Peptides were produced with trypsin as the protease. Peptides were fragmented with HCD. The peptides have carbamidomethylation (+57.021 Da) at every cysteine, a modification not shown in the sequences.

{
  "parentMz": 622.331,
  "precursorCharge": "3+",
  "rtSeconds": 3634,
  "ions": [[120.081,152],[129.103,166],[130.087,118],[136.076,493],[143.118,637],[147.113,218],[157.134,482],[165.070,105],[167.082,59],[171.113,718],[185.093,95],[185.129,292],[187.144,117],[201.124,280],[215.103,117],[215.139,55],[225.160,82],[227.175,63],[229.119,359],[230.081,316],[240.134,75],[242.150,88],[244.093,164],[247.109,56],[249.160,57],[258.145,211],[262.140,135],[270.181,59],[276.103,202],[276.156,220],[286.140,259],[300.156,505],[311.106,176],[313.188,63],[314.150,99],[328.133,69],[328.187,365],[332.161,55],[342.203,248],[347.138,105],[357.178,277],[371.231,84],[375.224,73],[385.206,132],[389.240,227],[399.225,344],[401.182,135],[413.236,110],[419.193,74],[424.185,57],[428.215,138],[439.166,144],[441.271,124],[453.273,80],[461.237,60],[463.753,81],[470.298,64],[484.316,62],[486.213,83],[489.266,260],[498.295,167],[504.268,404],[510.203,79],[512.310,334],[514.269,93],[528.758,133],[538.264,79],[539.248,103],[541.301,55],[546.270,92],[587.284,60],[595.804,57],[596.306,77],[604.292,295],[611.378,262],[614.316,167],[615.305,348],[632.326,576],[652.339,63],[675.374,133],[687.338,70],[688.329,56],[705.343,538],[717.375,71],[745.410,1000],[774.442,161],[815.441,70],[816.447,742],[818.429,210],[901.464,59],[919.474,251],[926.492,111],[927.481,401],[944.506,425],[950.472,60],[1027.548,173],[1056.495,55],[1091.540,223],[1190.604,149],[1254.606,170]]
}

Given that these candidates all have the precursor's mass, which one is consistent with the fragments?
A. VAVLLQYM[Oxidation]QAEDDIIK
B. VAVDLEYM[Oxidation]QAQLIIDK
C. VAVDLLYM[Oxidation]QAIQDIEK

Select C (VAVDLLYM[Oxidation]QAIQDIEK). b and y ions matched in the spectrum: 4 for A, 7 for B and 17 for C.

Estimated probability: 99%
Matched peaks:
y1: 147.11
y2: 276.16
y3: 389.24
y4: 504.27
y5: 632.33
y6: 745.41
y7: 816.45
y8: 944.51
y9: 1091.54
y9++: 546.27
y10: 1254.61
b2: 171.11
b3: 270.18
b4: 385.21
b5: 498.30
b6: 611.38
b7: 774.44
y1-H2O: 129.10
y1-NH3: 130.09
y2-H2O: 258.15
y3-H2O: 371.23
y5-H2O: 614.32
y5-NH3: 615.31
y8-H2O: 926.49
y8-NH3: 927.48
y8-H2O++: 463.75
y9-CH4SO: 1027.55
y10-CH4SO: 1190.60
a2: 143.12
a5: 470.30
int. AI-CO: 157.13
int. AI: 185.13
int. DL-CO: 201.12
int. VD: 215.10
int. LL: 227.18
int. DL: 229.12
int. IQ: 242.15
int. QD: 244.09
int. M[Oxidation]Q: 276.10
int. AVD: 286.14
int. YM[Oxidation]: 311.11
int. QAI: 313.19
int. VDL: 328.19
int. DLL: 342.20
int. M[Oxidation]QA: 347.14
int. IQD: 357.18
int. AVDL: 399.23
int. AIQD: 428.22
int. YM[Oxidation]Q: 439.17
int. VDLL: 441.27
int. YM[Oxidation]QA: 510.20
imm(Y): 136.08